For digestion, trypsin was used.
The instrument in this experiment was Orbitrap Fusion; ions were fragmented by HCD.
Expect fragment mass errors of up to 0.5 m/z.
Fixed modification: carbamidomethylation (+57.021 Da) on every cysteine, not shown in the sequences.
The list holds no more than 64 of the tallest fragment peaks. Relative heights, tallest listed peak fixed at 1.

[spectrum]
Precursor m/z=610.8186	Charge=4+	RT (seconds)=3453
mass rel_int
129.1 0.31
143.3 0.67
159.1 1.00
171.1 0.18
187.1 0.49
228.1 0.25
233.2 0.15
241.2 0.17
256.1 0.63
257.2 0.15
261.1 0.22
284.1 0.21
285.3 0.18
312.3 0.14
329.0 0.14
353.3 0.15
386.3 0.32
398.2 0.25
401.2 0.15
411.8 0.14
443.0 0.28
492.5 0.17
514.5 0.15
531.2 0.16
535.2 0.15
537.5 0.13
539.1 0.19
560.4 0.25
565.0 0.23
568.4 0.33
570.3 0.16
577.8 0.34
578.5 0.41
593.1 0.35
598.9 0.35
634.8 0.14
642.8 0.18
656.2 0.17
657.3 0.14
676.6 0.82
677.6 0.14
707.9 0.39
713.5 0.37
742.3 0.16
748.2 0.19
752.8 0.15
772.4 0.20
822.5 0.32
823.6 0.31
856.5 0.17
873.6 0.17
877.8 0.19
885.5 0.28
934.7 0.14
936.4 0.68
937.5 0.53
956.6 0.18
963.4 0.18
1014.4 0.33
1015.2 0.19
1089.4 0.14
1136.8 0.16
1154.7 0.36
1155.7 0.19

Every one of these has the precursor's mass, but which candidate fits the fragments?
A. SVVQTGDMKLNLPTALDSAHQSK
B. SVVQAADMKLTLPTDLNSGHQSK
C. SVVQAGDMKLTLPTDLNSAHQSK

It's A: SVVQTGDMKLNLPTALDSAHQSK. Matching b and y ions: 22 for A, 6 for B and 12 for C.

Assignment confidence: 99%
Ion assignments: a2 (159.1); y19+++ (676.6); b18++ (936.4); b2 (187.1); y11 (1154.7); y11++ (577.8); y19++ (1014.4); y1-H2O (129.1); y8 (885.5); y7 (772.4); y16++ (877.8); y11 13C (1155.7); y14++ (748.2); y18++ (963.4); y9 (956.6); y5 (570.3); y12++ or b12-H2O++ (634.8)